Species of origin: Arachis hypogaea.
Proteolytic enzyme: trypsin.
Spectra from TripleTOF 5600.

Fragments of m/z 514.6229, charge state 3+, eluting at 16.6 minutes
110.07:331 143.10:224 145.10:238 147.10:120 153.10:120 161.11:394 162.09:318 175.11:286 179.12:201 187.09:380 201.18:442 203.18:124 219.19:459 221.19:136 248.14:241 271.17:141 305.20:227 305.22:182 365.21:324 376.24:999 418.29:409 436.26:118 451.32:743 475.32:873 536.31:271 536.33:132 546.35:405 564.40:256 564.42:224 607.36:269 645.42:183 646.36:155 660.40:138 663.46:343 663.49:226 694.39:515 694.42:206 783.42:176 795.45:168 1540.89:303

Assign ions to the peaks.
* 271.17 = y(2)-NH3+
* 376.24 = b(1)+
* 475.32 = b(2)+
* 536.31 = y(4)+
* 546.35 = b(3)+
* 607.36 = y(5)+
* 660.40 = b(4)+
* 694.39 = y(6)+
* 795.45 = y(7)+

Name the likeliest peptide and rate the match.
(+304.21)-AVANSTSATFLR
Reliability: 0.99

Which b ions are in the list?
b1, b2, b3 and b4.

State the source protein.
AAA+ ATPase domain-containing protein (Ahy_A06g027839, A0A445CPZ1), residues 244 to 255; it is shared, with other genes numbering 1.

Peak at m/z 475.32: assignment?
m/z 475.32 is assigned as b(2)+, that is, the first 2 residues (AV), charge 1+.